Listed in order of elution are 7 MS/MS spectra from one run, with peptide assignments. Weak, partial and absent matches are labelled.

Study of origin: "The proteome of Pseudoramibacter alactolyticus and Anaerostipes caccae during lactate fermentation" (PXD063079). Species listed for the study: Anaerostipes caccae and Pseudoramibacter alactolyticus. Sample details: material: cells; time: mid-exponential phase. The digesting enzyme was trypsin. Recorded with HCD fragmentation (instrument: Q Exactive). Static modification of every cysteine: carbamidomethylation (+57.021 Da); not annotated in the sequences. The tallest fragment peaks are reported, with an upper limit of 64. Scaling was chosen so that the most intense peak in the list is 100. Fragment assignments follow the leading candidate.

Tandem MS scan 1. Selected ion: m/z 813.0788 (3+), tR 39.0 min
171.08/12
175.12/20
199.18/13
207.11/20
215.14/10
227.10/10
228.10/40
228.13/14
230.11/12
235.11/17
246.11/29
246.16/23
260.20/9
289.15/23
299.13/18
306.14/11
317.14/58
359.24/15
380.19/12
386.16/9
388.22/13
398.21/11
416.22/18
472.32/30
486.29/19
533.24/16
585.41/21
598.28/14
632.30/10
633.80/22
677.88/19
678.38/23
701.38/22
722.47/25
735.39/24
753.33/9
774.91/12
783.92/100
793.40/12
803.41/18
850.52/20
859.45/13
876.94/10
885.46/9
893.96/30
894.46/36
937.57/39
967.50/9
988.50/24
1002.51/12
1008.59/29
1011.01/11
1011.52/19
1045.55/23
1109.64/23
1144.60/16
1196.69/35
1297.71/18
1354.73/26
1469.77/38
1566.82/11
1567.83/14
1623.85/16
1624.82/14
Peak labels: 171.08 [b2-H2O]; 175.12 [y1]; 207.11 [internal SF-CO]; 228.10 [b3-H2O]; 228.13 [internal GAV]; 230.11 [internal TGA]; 235.11 [internal SF]; 246.11 [b3]; 246.16 [y2]; 289.15 [a4]; 299.13 [b4-H2O]; 317.14 [b4]; 359.24 [y3]; 388.22 [a5]; 398.21 [b5-H2O]; 416.22 [b5]; 472.32 [y4]; 585.41 [y5]; 632.30 [b7-H2O]; 677.88 [y13(2+)]; 678.38 [y13(2+) iso1]; 722.47 [y6]; 735.39 [y14(2+)]; 774.91 [y15-H2O(2+)]; 783.92 [y15(2+)]; 803.41 [y16-H2O(2+)]; 850.52 [y7]; 885.46 [y17-NH3(2+)]; 893.96 [y17(2+)]; 894.46 [y17(2+) iso1]; 937.57 [y8]; 967.50 [y18(2+)]; 1002.51 [y19-NH3(2+)]; 1008.59 [y9]; 1011.01 [y19(2+)]; 1109.64 [y10]; 1196.69 [y11]; 1297.71 [y12]; 1354.73 [y13]; 1469.77 [y14]; 1566.82 [y15]; 1567.83 [y15 iso1]; 1623.85 [y16]
Sequence: STGAVSFYGPN(deam)GTSTASQHLLIAR isolated at M+1 [probable]
Share of listed intensity explained: 76%
From protein: Uncharacterized protein (HMP0721_2413, E6MK77)
Location: 250-273
Species: Pseudoramibacter alactolyticus
Neutral mass: 2436.215 Da (M+1 peak)
Stretches of unproven order: S1-G3

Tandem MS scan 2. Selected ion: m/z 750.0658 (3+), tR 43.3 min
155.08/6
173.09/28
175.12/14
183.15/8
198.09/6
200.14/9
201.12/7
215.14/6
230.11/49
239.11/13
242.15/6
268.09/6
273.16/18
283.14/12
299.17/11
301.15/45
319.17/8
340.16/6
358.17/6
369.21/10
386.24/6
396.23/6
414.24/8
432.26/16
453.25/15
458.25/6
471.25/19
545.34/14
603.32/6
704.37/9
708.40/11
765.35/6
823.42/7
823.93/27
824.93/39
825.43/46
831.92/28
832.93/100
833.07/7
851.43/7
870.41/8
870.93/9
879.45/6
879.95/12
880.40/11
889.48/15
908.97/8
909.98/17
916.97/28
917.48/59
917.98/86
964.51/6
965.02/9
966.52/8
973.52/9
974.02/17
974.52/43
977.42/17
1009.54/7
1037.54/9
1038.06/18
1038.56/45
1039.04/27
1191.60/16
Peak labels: 155.08 [b2-H2O]; 173.09 [b2]; 175.12 [y1]; 230.11 [b3]; 242.15 [internal GAI]; 273.16 [a4]; 283.14 [b4-H2O]; 299.17 [internal GAIG]; 301.15 [b4]; 358.17 [internal GTAQ]; 386.24 [a5]; 396.23 [b5-H2O]; 414.24 [b5]; 453.25 [b6-H2O]; 458.25 [internal GFRP]; 471.25 [b6]; 603.32 [y6]; 704.37 [y7]; 823.93 [y16-H2O(2+)]; 832.93 [y16(2+)]; 851.43 [y8]; 889.48 [y17(2+)]; 908.97 [y18-H2O(2+)]; 917.98 [y18(2+)]; 964.51 [b21-H2O(2+)]; 965.02 [b21-H2O(2+) iso1]; 973.52 [b21(2+)]; 974.02 [b21(2+) iso1]; 974.52 [y19(2+)]; 1037.54 [b22(2+)]; 1038.56 [y21(2+)]; 1191.60 [y12]
Sequence: TAGAIGIP(ox)GFRPSGVFTAGTAQR [likely]
Neutral mass: 2247.176 Da

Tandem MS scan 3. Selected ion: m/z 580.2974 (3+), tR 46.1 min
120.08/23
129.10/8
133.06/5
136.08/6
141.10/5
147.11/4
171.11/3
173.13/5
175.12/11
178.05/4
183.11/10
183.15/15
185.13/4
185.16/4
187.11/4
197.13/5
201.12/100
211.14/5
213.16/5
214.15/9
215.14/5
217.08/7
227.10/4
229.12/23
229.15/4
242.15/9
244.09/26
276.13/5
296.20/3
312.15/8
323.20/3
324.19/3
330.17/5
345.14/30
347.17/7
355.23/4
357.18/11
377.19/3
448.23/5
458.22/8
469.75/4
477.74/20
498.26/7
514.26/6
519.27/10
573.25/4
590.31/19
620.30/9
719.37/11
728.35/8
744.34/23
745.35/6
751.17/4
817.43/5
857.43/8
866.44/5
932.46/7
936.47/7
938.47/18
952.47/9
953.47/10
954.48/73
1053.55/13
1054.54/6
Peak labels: 175.12 [y1]; 183.15 [internal PI-CO]; 185.16 [internal IV-CO]; 197.13 [internal VP]; 201.12 [a2]; 211.14 [internal PI]; 213.16 [internal IV]; 214.15 [internal QI-CO]; 215.14 [internal LT]; 217.08 [internal TD]; 229.12 [b2]; 242.15 [internal QI]; 244.09 [internal DQ]; 312.15 [b3-H2O]; 330.17 [b3]; 345.14 [internal TDQ]; 357.18 [internal DQI]; 377.19 [y2]; 458.22 [internal LTDQ]; 477.74 [y7(2+)]; 514.26 [y3]; 573.25 [b5]; 744.34 [y5]; 857.43 [y6]; 936.47 [y7-H2O]; 954.48 [y7]; 1053.55 [y8]
Sequence: DLTDQIVPITEHW(ox)R [likely]
Neutral mass: 1737.870 Da

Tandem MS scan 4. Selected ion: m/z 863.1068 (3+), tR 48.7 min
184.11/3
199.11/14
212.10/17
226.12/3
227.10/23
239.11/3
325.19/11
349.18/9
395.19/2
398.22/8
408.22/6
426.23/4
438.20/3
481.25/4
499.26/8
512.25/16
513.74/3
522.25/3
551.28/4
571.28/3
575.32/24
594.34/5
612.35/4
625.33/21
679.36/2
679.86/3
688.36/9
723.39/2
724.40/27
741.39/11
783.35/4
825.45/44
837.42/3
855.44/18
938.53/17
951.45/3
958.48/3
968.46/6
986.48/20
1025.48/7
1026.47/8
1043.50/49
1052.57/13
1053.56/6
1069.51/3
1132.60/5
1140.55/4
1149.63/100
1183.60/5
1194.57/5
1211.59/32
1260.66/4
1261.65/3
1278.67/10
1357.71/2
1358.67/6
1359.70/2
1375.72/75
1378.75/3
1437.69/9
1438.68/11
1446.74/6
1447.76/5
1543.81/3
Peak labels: 184.11 [internal PN-CO]; 199.11 [internal PE-CO]; 212.10 [internal PN]; 226.12 [internal GPA]; 227.10 [internal PE]; 239.11 [internal HT]; 325.19 [internal PNL]; 349.18 [y3]; 395.19 [internal PAPE]; 398.22 [b3]; 426.23 [internal PNLT]; 438.20 [internal PEPN]; 499.26 [b4]; 512.25 [y4]; 513.74 [b9-NH3(2+)]; 522.25 [b9(2+)]; 551.28 [internal PEPNL]; 575.32 [y10(2+)]; 594.34 [b5-H2O]; 612.35 [b5]; 625.33 [y5]; 679.36 [y12-H2O(2+)]; 679.86 [y12-H2O(2+) iso1]; 688.36 [y12(2+)]; 723.39 [b6-H2O]; 724.40 [y6]; 741.39 [b6]; 825.45 [y7]; 837.42 [b7-H2O]; 855.44 [b7]; 938.53 [y8]; 958.48 [a8]; 968.46 [b8-H2O]; 986.48 [b8]; 1025.48 [b9-H2O]; 1026.47 [b9-NH3]; 1043.50 [b9]; 1052.57 [y9]; 1132.60 [y10-NH3]; 1140.55 [b10]; 1149.63 [y10]; 1183.60 [a11]; 1194.57 [b11-NH3]; 1211.59 [b11]; 1260.66 [y11-H2O]; 1261.65 [y11-NH3]; 1278.67 [y11]; 1357.71 [y12-H2O]; 1375.72 [y12]; 1437.69 [b13]; 1543.81 [y14]
Sequence: FLHTLENMGPAPEPNLTVLYSSR isolated at M+1 [confident]
Share of listed intensity explained: 92%
From protein: Formate acetyltransferase (pflB, E6MHQ6)
Location: 349-371
Species: Pseudoramibacter alactolyticus
Neutral mass: 2586.299 Da (M+1 peak)
Stretches of unproven order: F1-H3, S21-R23

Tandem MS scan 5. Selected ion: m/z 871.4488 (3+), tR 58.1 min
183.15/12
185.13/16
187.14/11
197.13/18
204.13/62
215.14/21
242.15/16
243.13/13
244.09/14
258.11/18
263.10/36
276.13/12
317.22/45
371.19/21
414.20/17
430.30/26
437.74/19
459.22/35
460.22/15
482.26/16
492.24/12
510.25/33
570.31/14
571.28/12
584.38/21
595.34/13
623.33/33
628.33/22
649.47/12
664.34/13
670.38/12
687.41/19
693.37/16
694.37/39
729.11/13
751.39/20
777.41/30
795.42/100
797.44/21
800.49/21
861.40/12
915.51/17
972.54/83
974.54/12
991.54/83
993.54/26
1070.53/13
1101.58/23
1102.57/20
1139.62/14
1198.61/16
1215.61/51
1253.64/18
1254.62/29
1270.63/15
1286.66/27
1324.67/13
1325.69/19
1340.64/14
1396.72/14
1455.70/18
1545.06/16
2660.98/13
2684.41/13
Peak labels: 185.13 [b2]; 197.13 [internal PV]; 204.13 [y2]; 215.14 [internal EL-CO]; 242.15 [b3]; 243.13 [internal EL]; 244.09 [internal NE]; 258.11 [internal QE]; 263.10 [internal FD]; 317.22 [y3]; 371.19 [internal IQE]; 414.20 [internal GDIQ]; 430.30 [y4]; 437.74 [b9-H2O(2+)]; 459.22 [internal PVFD]; 492.24 [b5-H2O]; 510.25 [b5]; 595.34 [a6]; 623.33 [b6]; 670.38 [y6-NH3]; 687.41 [y6]; 694.37 [b7]; 777.41 [b8-H2O]; 795.42 [b8]; 800.49 [y7]; 915.51 [y8]; 972.54 [y9]; 991.54 [b10]; 1101.58 [y10]; 1198.61 [y11-NH3]; 1215.61 [y11]; 1253.64 [b12]; 1286.66 [y12]; 1324.67 [b13]; 1325.69 [b13 iso1]; 1340.64 [y13-NH3]; 1455.70 [y14-NH3]
Sequence: ALGMHIATPVFDAANEGDIQELLGK isolated at M+2 [confident]
Share of listed intensity explained: 72%
From protein: DNA-directed RNA polymerase subunit beta (rpoB, E6MHM9)
Location: 1006-1030
Species: Pseudoramibacter alactolyticus
Neutral mass: 2611.325 Da (M+2 peak)
Stretches of unproven order: A1-L2, M4-H5, P9-V10, F11-D12, Q20-E21, G24-K25

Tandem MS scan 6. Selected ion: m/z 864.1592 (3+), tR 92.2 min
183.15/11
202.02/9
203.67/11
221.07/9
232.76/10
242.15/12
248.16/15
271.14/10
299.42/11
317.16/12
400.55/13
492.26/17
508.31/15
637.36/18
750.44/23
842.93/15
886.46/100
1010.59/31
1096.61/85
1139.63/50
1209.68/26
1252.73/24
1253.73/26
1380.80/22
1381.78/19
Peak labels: 242.15 [internal LQ]; 248.16 [y2]; 492.26 [b11(2+)]; 508.31 [y4]; 637.36 [y5]; 750.44 [y6]; 886.46 [b10]; 1010.59 [y8]; 1096.61 [b12]; 1139.63 [y9]; 1209.68 [b13]; 1252.73 [y10]; 1253.73 [y10 iso1]; 1380.80 [y11]
Sequence: KGGITVSGGEPLLQIEFLLELFTK isolated at M+1 [probable]
Share of listed intensity explained: 78%
From protein: Pyruvate formate-lyase-activating enzyme (pflA, E6MHQ7)
Location: 70-93
Species: Pseudoramibacter alactolyticus
Neutral mass: 2589.456 Da (M+1 peak)
Stretches of unproven order: K1-E10, F17-L18, L21-F22, T23-K24

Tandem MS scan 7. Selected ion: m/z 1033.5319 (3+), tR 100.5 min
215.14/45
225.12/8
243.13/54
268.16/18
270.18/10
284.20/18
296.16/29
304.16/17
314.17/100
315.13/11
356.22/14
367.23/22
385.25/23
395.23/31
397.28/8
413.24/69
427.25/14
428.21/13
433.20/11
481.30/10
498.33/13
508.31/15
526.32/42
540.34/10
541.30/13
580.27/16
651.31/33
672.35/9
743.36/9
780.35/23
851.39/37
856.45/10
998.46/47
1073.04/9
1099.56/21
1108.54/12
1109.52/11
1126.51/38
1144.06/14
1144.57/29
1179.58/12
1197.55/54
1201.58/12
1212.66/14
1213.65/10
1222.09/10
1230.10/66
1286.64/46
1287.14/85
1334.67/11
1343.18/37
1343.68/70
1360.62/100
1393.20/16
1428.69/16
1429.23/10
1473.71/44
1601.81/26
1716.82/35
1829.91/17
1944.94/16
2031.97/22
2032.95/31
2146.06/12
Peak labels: 215.14 [a2]; 225.12 [b2-H2O]; 243.13 [b2]; 284.20 [internal LAV]; 296.16 [b3-H2O]; 304.16 [y2]; 314.17 [b3]; 315.13 [internal GDAA]; 385.25 [a4]; 395.23 [b4-H2O]; 397.28 [internal LAVI]; 413.24 [b4]; 433.20 [y3]; 498.33 [a5]; 508.31 [b5-H2O]; 526.32 [b5]; 580.27 [y4]; 651.31 [y5]; 780.35 [y6]; 851.39 [y7]; 998.46 [y8]; 1073.04 [y18(2+)]; 1108.54 [y19(2+)]; 1126.51 [y9]; 1144.06 [y20(2+)]; 1144.57 [y20(2+) iso1]; 1197.55 [y10]; 1201.58 [y21(2+)]; 1230.10 [y22(2+)]; 1286.64 [y23(2+)]; 1287.14 [y23(2+) iso1]; 1334.67 [y24-NH3(2+)]; 1343.18 [y24(2+)]; 1343.68 [y24(2+) iso1]; 1360.62 [y11]; 1473.71 [y12]; 1716.82 [y14]; 1829.91 [y15]; 1944.94 [y16]; 2031.97 [y17]
Sequence: ELAVILGDAALSDIDKIYAQFAEAFEER isolated at M+1 [confident]
Share of listed intensity explained: 80%
From protein: V-type ATP synthase beta chain (atpB, E6MFQ1)
Location: 384-411
Species: Pseudoramibacter alactolyticus
Neutral mass: 3097.574 Da (M+1 peak)
Stretches of unproven order: E1-L2, D15-K16, E27-R28